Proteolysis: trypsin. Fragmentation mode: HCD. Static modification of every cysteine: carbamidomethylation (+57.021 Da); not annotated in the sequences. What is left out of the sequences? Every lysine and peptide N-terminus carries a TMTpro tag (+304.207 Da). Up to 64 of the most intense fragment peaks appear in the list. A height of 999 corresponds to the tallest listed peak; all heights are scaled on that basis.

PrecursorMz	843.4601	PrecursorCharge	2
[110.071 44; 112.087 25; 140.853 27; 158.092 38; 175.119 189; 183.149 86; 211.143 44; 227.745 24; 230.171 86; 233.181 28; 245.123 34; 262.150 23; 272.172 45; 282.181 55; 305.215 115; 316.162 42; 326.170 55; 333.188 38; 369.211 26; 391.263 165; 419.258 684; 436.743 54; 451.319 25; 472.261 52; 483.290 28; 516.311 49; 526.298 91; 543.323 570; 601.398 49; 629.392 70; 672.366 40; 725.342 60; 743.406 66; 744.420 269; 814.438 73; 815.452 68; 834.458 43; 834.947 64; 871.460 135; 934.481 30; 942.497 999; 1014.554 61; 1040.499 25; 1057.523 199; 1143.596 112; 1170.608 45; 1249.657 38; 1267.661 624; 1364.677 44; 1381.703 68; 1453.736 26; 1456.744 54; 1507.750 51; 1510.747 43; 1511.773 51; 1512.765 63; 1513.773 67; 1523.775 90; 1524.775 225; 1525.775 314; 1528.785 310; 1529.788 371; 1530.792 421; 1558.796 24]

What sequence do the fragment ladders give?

Precursor m/z 843.4601 at 2+ works out to 1684.906 Da neutral mass.

y ions in order from the C-terminus, measured from water plus a proton (19.018):
y1 175.119: +156.101 = R
y2 262.150: +87.031 = S
y3 333.188: +71.038 = A
y5 543.323: +210.135 = possibly L/I + P
y6 672.366: +129.043 = E
y7 743.406: +71.040 = A
y8 814.438: +71.032 = A
y9 871.460: +57.022 = G
y10 942.497: +71.037 = A
y11 1057.523: +115.026 = D
y12 1170.608: +113.085 = L/I
y13 1267.661: +97.053 = P
The last y ion falls 418.25 short of MH+, which corresponds to N with the terminal +304.21

Beginning at a proton (1.007), read the b ions from the N-terminus:
b1 419.258: +418.251 = N with the terminal +304.21
b2 516.311: +97.053 = P
b3 629.392: +113.081 = L/I
b4 744.420: +115.028 = D
b5 815.452: +71.032 = A
b ion 1014.554: +199.102 = possibly A + Q
b ion 1143.596: +129.042 = E

What the steps support is NPLDAGAAE<210.135>ASR; they leave the rest open. L is written for L/I.

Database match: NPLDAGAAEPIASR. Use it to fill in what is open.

Gap 210.135 -> PI (210.137)
Calculated mass 1684.907 Da; observed 1684.906 Da.

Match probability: 99%
Interpreted peaks:
112.09	immonium R-NH3
158.09	y(1)-NH3
175.12	y(1)
183.15	int. PL-CO
211.14	int. PL
245.12	y(2)-NH3
262.15	y(2)
282.18	int. PIA
305.22	tag ion
316.16	y(3)-NH3
326.17	int. PLD
333.19	y(3)
369.21	int. PIAS
391.26	a(1)
419.26	b(1)
516.31	b(2)
526.30	y(5)-NH3
543.32	y(5)
601.40	a(3)
629.39	b(3)
672.37	y(6)
743.41	y(7)
744.42	b(4)
814.44	y(8)
815.45	b(5)
834.46	parent-H2O(2+)
834.95	parent-NH3(2+)
871.46	y(9)
942.50	y(10)
1014.55	b(8)
1040.50	y(11)-NH3
1057.52	y(11)
1143.60	b(9)
1170.61	y(12)
1249.66	y(13)-H2O
1267.66	y(13)